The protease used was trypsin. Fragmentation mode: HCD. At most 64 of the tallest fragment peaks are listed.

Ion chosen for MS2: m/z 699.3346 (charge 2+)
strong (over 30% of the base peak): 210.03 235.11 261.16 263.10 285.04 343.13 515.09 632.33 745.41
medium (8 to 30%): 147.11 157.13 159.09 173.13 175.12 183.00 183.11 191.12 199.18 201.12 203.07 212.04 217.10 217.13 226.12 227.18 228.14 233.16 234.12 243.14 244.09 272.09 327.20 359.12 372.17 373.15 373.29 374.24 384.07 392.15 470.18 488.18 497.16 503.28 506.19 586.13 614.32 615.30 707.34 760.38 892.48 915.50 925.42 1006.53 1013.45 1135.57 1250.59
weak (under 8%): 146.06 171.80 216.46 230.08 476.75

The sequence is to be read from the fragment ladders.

Precursor m/z = 699.3346, charge = 2+, neutral mass = 1396.655 Da.

y series read C-terminus first; origin at water plus a proton (19.018):
y1 147.11: +128.09 = K
y2 261.16: +114.05 = N
y3 374.24: +113.08 = L/I
y4 503.28: +129.04 = E
y5 632.33: +129.05 = E
y6 745.41: +113.08 = L/I
y7 892.48: +147.07 = F
y8 1006.53: +114.05 = N
y9 1135.57: +129.04 = E
y10 1250.59: +115.02 = D
From the last y ion to the intact peptide (MH+): 147.07 = F

b series read N-terminus first; origin at a proton (1.007):
b2 263.10: +262.09 = a gap, perhaps D + F, or M + M
b3 392.15: +129.05 = E
b4 506.19: +114.04 = N

It matches FDENFLEELNK, which is 1396.651 Da by calculation. Note that the steps do not separate L from I.

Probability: 99%
Labelled peaks:
147.11: y1
261.16: y2
374.24: y3
503.28: y4
632.33: y5
745.41: y6
892.48: y7
1006.53: y8
1135.57: y9
1250.59: y10
263.10: b2
392.15: b3
506.19: b4
614.32: y5-H2O
615.30: y5-NH3
488.18: b4-H2O
235.11: a2
359.12: internal-DEN